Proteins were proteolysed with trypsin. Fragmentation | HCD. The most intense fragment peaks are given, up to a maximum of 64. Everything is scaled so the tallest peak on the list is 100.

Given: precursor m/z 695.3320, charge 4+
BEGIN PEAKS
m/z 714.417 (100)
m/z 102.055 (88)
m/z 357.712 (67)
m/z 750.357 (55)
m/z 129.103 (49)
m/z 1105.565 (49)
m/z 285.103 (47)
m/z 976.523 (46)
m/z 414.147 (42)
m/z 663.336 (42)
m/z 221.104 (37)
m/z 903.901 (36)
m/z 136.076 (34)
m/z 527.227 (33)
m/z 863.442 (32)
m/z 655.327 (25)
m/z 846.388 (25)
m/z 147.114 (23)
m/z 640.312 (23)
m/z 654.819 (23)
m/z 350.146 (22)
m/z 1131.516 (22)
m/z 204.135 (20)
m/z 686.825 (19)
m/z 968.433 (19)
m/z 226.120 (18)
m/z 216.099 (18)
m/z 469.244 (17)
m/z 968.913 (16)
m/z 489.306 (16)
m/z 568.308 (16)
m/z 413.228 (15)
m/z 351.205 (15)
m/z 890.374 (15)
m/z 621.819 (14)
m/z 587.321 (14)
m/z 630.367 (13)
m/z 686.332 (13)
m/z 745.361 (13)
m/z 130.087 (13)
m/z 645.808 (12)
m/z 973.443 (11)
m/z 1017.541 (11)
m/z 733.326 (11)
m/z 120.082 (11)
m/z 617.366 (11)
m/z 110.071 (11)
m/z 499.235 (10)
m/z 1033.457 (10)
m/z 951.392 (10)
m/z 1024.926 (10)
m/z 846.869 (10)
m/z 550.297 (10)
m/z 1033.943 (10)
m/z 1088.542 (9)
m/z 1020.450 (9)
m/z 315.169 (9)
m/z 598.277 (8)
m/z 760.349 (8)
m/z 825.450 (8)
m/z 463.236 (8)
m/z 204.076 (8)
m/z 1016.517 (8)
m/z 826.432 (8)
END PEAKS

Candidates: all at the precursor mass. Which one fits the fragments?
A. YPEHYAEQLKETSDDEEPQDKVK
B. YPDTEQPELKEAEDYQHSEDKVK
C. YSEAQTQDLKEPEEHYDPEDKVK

Choice A (YPEHYAEQLKETSDDEEPQDKVK).

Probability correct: 90%
Peak labels:
m/z 102.055: E immonium
m/z 110.071: H immonium
m/z 129.103: y1-H2O
m/z 130.087: y1-NH3
m/z 136.076: Y immonium
m/z 147.114: y1
m/z 357.712: y6 2+
m/z 413.228: y7-H2O 2+
m/z 469.244: internal PQDK
m/z 489.306: y4
m/z 499.235: a4
m/z 527.227: b4
m/z 617.366: y5
m/z 686.825: y12-H2O 2+
m/z 714.417: y6
m/z 745.361: b12 2+
m/z 760.349: y13 2+
m/z 825.450: y7-H2O
m/z 826.432: y7-NH3
m/z 846.388: b14 2+
m/z 890.374: b7
m/z 903.901: b15 2+
m/z 968.433: b16 2+
m/z 1131.516: b9